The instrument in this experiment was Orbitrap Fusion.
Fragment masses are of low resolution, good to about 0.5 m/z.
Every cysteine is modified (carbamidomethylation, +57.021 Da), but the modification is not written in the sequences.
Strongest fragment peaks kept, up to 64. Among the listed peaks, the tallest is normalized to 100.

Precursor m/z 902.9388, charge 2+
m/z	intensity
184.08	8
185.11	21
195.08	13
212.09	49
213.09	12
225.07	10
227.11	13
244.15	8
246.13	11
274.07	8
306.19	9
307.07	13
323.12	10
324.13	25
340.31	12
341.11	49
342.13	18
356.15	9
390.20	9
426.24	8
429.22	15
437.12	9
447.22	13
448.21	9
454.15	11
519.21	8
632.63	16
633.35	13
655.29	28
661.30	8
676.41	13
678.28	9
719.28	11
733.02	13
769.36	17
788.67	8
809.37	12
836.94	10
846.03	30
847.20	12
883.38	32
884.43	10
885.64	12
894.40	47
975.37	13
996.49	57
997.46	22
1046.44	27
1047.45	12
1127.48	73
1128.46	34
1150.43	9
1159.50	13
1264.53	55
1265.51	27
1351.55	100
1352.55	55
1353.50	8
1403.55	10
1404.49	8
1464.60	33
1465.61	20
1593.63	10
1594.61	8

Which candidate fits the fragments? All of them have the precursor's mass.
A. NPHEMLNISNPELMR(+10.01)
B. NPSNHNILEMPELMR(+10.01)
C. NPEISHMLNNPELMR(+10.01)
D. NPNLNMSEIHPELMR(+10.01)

Best fit: C

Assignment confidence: 99%
Assigned peaks:
- y11, 1351.55
- y9, 1127.48
- y8, 996.49
- y10, 1264.53
- y11 13C, 1352.55
- b2, 212.09
- b3, 341.11
- y9 13C, 1128.46
- y12, 1464.60
- y7, 883.38
- y14^2, 846.03
- y5, 655.29
- y10 13C, 1265.51
- b3-NH3, 324.13
- y8 13C, 997.46
- y1, 185.11
- y12 13C, 1465.61
- y6, 769.36
- y3, 429.22
- b2-NH3, 195.08
- y12^2, 733.02
- y11^2, 676.41
- b7, 809.37
- b4, 454.15
- y7 13C, 884.43
- y13, 1593.63
- b3-H2O, 323.12
- b10, 1150.43
- b6, 678.28
- b4-NH3, 437.12
- a2, 184.08
- a4, 426.24
- b6-NH3, 661.30
- y13 13C, 1594.61
- b9^2, 519.21